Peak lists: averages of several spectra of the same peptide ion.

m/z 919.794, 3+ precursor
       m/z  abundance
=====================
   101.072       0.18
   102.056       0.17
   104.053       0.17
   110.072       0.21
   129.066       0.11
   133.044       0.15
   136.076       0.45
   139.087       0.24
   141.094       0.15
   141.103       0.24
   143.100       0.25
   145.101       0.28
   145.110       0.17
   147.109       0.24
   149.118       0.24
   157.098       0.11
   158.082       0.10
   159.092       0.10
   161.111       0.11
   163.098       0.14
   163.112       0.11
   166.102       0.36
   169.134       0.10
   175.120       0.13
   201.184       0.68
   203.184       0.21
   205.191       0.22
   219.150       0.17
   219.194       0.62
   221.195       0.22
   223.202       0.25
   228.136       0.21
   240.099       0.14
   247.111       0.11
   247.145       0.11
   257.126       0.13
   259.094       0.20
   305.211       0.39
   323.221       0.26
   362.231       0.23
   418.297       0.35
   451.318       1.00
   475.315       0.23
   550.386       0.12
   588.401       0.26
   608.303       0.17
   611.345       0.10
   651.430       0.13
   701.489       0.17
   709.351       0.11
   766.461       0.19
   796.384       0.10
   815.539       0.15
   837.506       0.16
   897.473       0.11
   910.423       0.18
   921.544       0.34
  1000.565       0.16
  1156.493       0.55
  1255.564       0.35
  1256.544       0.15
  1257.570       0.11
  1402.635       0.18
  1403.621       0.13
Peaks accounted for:
- 451.32: y1
- 550.39: y2
- 651.43: y3
- 766.46: y4
- 837.51: y5
- 1000.57: y6
- 362.23: b1
- 608.30: b3
- 709.35: b4
- 796.38: b5
- 910.42: b6
- 1156.49: b8
- 1255.56: b9
- 1402.64: b10
- 101.07: immonium Q
- 104.05: immonium M
- 136.08: immonium Y
- 305.21: whole tag
- 1403.62: b10 iso1
Sequences that fit:
1. (itraq8)-GMDTSNMDVFVQQYADTVK(itraq8), 99%
Modified residues: an iTRAQ 8-plex tag on the N-terminus and an iTRAQ 8-plex tag on K19 | Elemental formula: C105[13C]14H189N29[15N]2O39S2 | Theoretical neutral mass: 2756.3611 Da | Bond coverage: 14 of 18 | Organism: Escherichia coli

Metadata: Sample organism: Escherichia coli. Ion dissociation was performed by HCD.